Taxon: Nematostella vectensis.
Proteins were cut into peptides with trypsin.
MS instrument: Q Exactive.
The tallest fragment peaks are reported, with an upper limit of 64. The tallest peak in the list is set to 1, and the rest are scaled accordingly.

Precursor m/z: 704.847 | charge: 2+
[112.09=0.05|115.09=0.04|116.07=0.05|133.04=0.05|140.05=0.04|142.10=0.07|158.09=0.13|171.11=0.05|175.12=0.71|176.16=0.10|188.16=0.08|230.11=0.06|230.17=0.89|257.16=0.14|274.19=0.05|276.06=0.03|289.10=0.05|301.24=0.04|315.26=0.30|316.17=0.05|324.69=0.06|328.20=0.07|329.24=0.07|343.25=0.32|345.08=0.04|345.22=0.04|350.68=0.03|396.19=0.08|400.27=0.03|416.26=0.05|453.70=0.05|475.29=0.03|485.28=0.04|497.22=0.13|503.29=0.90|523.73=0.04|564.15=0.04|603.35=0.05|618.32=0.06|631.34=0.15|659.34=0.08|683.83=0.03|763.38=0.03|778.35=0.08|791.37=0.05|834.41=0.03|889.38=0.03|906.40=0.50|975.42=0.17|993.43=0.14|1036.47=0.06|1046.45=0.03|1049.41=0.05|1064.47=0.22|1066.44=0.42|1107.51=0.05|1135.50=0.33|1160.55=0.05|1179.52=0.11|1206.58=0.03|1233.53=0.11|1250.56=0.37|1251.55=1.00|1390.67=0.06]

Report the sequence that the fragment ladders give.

Neutral precursor mass: 1407.679 Da, from m/z 704.847 at charge 2+.

y-ion series, C-terminus onward, starting at 19.018 (water plus a proton):
y1 175.12: +156.10 = R
y2 274.19: +99.07 = V
y3 345.22: +71.03 = A
y4 416.26: +71.04 = A
y6 618.32: +202.06 = a gap (could be A + M, or D + S, in either order)
y7 778.35: +160.03 = C(+57.02)
y9 1066.44: +288.09 = a gap (could be C(+57.02) + Q, in either order)
Between the last y ion and the whole peptide (MH+): 342.25 = L/I with the terminal +229.16

b series, N-terminal end first, starting from the mass of a proton (1.007):
b1 343.25: +342.24 = L/I with the terminal +229.16
b3 631.34: +288.09 = a gap (could be C(+57.02) + Q, in either order)
b4 791.37: +160.03 = C(+57.02)
b5 906.40: +115.03 = D
b6 993.43: +87.03 = S
b7 1064.47: +71.04 = A
b8 1135.50: +71.03 = A
Gap between the last b ion and the whole peptide (MH+, less water): 255.18 = a gap (could be R + V, in either order)

Putting the steps together: (+229.16)-L[288.09 Da]C(+57.02)DSAAVR. This is not a full sequence. Any L could be I.

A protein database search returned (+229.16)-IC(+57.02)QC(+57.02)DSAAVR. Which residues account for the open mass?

- C(+57.02)Q: calculated 288.089, observed 288.09
The whole peptide comes to 1407.680 Da, against 1407.679 measured.

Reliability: 0.99
Explained peaks: 175.12 [y1 +R], 274.19 [y2 +V], 345.22 [y3 +A], 416.26 [y4 +A], 618.32 [y6 +DS], 778.35 [y7 +C(+57.02)], 453.70 [y8 2+ +Q], 1066.44 [y9 +C(+57.02)], 343.25 [b1 +(+229.16)-I], 631.34 [b3 +C(+57.02)Q], 791.37 [b4 +C(+57.02)], 906.40 [b5 +D], 993.43 [b6 +S], 1064.47 [b7 +A], 1135.50 [b8 +A], 158.09 [y1-NH3], 257.16 [y2-NH3], 328.20 [y3-NH3], 1049.41 [y9-NH3], 889.38 [b5-NH3], 975.42 [b6-H2O], 1046.45 [b7-H2O], 315.26 [a1], 475.29 [a2], 603.35 [a3], 763.38 [a4], 1036.47 [a7], 1107.51 [a8], 171.11 [internal AV], 230.11 [internal SAA], 276.06 [internal C(+57.02)D], 289.10 [internal C(+57.02)Q], 564.15 [internal C(+57.02)QC(+57.02)D], 112.09 [imm R-NH3], 133.04 [imm C(cam)], 230.17 [intact tag]